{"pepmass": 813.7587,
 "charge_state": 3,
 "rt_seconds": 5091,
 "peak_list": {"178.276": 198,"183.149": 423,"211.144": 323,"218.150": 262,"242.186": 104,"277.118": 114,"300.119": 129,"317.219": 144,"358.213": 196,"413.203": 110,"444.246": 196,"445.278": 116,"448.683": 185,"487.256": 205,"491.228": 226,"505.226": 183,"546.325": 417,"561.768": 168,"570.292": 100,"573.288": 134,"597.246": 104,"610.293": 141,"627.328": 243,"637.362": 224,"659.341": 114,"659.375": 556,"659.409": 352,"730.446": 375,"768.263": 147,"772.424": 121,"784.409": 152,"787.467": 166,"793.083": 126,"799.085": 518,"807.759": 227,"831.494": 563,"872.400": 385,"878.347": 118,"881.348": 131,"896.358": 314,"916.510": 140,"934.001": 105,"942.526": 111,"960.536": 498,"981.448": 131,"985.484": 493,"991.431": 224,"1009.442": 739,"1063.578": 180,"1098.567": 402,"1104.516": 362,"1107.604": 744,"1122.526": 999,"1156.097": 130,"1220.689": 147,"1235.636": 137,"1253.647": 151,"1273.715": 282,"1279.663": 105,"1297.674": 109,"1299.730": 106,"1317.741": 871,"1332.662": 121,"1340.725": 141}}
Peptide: KLSDEPSDIIPLFETAITQVAK and an aluminium ion in place of three protons (+23.958 Da), position not fixed by the fragments
Conf.: good
Other possibilities: none close
Protein match: Minichromosome maintenance protein 5 (MCM5, P29496)
Position in protein: 78-99
Observed mass: 2438.254 Da
Peak identities: 183.149 int. IP-CO; 211.144 int. IP; 218.150 y2; 242.186 b2; 277.118 int. FE; 317.219 y3; 358.213 int. PLF; 444.246 b4; 445.278 y4; 448.683 b8^2; 487.256 int. PLFE; 505.226 b9^2; 546.325 y5; 561.768 b10^2; 573.288 b5; 610.293 b11^2; 659.341 int. PLFETA; 659.375 y12^2; 659.409 y6; 730.446 y7; 807.759 precursor-H2O^3; 831.494 y8; 878.347 b8-H2O; 896.358 b8; 934.001 y17^2; 942.526 y9-H2O; 960.536 y9; 981.448 a9; 991.431 b9-H2O; 1009.442 b9; 1104.516 b10-H2O; 1107.604 y10; 1122.526 b10; 1156.097 y21^2; 1220.689 y11; 1299.730 y12-H2O; 1317.741 y12; 1332.662 b12

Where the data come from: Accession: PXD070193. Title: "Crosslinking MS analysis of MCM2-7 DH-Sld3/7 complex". The biological material was derived from Saccharomyces cerevisiae. Crosslinking mass spectrometry was used to check the 3D organisation of the phosphorylated MCM2-7 double hexamer bound to Sld3-Sld7, especially the flexible Sld3/7 regions, in support of cryo-EM models. A single BS3-crosslinked preparation was digested and fractionated by size exclusion chromatography, and each fraction was analysed by LC-MS/MS, with some fractions injected twice. Protein cleavage by trypsin. Instrument for these spectra: Orbitrap Fusion Lumos.